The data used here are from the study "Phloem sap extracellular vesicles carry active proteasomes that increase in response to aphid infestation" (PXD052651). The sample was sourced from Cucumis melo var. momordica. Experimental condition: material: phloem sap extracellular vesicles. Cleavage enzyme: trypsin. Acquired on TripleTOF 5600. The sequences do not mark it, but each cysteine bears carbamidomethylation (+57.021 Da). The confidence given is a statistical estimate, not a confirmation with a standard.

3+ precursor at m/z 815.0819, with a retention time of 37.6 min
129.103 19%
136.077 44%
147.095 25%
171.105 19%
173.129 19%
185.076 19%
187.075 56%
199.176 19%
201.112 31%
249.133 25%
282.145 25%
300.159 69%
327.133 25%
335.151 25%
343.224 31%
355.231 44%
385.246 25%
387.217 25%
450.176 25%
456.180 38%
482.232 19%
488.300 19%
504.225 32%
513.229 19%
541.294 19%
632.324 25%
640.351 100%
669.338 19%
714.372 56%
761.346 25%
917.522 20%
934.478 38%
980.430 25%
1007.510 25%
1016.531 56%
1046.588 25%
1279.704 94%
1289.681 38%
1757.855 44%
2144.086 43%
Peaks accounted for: 917.522 [y8] | 1279.704 [y11 +PHQ] | 640.351 [y11²⁺] | 1757.855 [y15] | 2144.086 [y19] | 300.159 [b3 +EGL] | 129.103 [y1-H2O] | 1007.510 [y18-NH3²⁺] | 282.145 [b3-H2O] | 385.246 [GLLT internal]
Candidate peptides:
#1 EGLLTATFSEDPHQDINTLLTK (weak)